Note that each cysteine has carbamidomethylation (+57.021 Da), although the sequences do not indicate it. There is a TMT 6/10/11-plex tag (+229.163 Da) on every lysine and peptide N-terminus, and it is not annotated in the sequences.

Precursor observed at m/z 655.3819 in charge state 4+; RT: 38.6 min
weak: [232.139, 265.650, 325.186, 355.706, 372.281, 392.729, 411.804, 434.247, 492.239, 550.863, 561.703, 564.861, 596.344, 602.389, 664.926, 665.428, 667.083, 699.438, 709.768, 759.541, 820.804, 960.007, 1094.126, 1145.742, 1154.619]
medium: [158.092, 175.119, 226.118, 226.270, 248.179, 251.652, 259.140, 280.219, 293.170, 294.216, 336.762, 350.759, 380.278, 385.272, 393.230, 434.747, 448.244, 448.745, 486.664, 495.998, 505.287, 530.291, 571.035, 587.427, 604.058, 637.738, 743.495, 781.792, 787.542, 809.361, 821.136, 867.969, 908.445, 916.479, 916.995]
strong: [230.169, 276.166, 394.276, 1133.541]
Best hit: KLSPPFKPQVTSETDTR 0.99
Elemental formula: C109[13C]12H199N26[15N]3O34
Monoisotopic mass: 2617.5048 Da
Intensity explained: 62%
Bonds covered: 12 of 16
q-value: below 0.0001
Source protein: RAC-alpha serine/threonine-protein kinase (AKT1, P31749)
Position in protein: 420-436
Protein's organism: Homo sapiens
Precursor neutral mass: 2617.498 Da
Order not fixed by the main ion series: P5-F6, P8-Q9, S12-E13, T14-D15
What each peak is:
175.119 y1
276.166 y2
492.239 y4
809.361 y7
1133.541 y10
867.969 y13²⁺
916.479 y14²⁺
960.007 y15²⁺
587.427 b1
294.216 b1²⁺
350.759 b2²⁺
787.542 b3
394.276 b3²⁺
564.861 b6²⁺
743.495 b7²⁺
495.998 b7³⁺
571.035 b9³⁺
604.058 b10³⁺
637.738 b11³⁺
709.768 b13³⁺
781.792 b15³⁺
158.092 y1-NH3
259.140 y2-NH3
385.272 b3-H2O²⁺
759.541 a3
226.118 int(PQ)
325.186 int(PQV)
602.389 int(PFK)
699.438 int(PPFK)
230.169 whole tag

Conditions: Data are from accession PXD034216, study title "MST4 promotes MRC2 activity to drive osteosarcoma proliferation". Sample from Homo sapiens. Recorded for this sample: strain: SaOS-2; material: osteosarcoma cells; tmt mix: MST4 overexpression and empty vector control, three replicates each. Digest: trypsin. Fragment spectra were generated by HCD and measured on Orbitrap Fusion.